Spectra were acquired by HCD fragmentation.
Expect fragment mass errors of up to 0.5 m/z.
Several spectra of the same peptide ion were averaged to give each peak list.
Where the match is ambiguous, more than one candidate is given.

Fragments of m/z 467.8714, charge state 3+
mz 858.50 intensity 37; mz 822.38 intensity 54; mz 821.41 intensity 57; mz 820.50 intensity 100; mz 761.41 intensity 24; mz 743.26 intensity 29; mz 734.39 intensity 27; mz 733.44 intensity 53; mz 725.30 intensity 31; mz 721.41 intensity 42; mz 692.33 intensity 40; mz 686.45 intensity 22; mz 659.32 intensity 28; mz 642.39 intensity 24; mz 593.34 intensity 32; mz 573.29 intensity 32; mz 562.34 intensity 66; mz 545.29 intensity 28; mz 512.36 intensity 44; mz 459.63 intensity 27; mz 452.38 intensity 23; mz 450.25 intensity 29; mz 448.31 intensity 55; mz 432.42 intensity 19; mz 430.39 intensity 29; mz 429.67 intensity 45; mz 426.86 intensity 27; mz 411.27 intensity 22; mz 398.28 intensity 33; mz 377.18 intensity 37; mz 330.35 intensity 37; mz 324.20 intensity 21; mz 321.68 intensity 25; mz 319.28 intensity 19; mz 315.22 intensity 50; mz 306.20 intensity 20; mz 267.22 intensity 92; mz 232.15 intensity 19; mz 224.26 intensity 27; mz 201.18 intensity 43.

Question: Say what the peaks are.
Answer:
306.20 y(2)
377.18 y(3)
448.31 y(4)
562.34 y(5)
659.32 y(6)
330.35 y(6)²⁺
429.67 y(13)³⁺
324.20 b(3)
411.27 b(4)
743.26 b(8)
545.29 y(5)-NH3
642.39 y(6)-NH3
450.25 b(5)-H2O

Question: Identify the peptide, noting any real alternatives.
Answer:
1) DAHSGMSGPNAAMR 0.99

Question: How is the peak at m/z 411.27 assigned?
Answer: m/z 411.27 is labelled b(4), which refers to the first 4 residues (DAHS), charge 1+.

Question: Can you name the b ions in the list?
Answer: b3, b4 and b8.